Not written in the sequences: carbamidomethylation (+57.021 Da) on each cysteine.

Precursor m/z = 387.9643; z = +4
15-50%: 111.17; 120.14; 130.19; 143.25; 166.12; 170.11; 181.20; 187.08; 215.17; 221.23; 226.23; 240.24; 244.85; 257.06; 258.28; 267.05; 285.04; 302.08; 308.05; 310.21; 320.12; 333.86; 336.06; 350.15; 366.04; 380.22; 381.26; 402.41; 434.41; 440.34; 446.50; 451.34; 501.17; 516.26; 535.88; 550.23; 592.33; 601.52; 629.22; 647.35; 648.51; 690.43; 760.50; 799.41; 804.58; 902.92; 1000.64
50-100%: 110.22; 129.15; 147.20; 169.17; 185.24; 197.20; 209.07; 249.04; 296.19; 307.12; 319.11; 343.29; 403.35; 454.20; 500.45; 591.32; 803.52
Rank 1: VLEHAPVLVHFCK
Probability correct: 99%
Other candidates: none
Modified residues: only the fixed ones
Intensity explained: 41%
Bond coverage: 11 of 12
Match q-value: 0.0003
Measured neutral mass: 1547.828 Da
Peak identities: 307.12: y2, 129.15: y1-H2O, 591.32: y4, 454.20: y3, 110.22: immonium H, 500.45: y8^2+, 185.24: a2, 403.35: y10^3+, 147.20: y1, 803.52: y6, 690.43: y5, 120.14: immonium F, 592.33: y4 isotope, 804.58: y6 isotope, 402.41: y6^2+, 366.04: b10^3+, 647.35: b6, 535.88: y9^2+, 550.23: b5, 240.24: b4^2+, 333.86: y8^3+, 446.50: y11^3+

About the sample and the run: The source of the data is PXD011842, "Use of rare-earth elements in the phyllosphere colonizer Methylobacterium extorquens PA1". Sample species: Methylorubrum extorquens PA1. The digestion used trypsin. Spectra were acquired by HCD fragmentation; the instrument was Orbitrap Fusion. Fragment m/z values are accurate only to about 0.5.